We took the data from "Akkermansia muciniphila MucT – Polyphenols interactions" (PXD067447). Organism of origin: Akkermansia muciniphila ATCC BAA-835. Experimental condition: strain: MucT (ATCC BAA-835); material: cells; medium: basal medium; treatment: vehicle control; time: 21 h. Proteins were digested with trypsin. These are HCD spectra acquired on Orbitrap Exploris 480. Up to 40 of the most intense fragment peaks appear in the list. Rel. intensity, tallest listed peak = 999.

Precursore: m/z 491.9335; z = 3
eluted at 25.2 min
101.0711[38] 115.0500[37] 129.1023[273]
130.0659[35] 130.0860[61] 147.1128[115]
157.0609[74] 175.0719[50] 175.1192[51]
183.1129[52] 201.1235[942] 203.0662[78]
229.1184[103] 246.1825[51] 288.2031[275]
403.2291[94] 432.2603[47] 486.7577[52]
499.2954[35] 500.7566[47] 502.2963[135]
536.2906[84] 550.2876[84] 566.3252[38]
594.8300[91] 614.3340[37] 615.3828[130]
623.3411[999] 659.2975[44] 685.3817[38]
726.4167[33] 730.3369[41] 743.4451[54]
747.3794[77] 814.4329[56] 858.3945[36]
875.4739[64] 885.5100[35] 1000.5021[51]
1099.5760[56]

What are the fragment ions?
115.0500 [internal GG] | 129.1023 [y1-H2O+] | 130.0860 [y1-NH3+] | 147.1128 [y1+] | 201.1235 [a2+] | 229.1184 [b2+] | 246.1825 [y2+] | 432.2603 [y3+] | 502.2963 [y7++] | 566.3252 [y9++] | 594.8300 [y10++] | 614.3340 [y11-H2O++] | 623.3411 [y11++] | 747.3794 [y5+] | 875.4739 [y6+]

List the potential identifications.
DLGGGAKKWEWVK (near certain, 99%)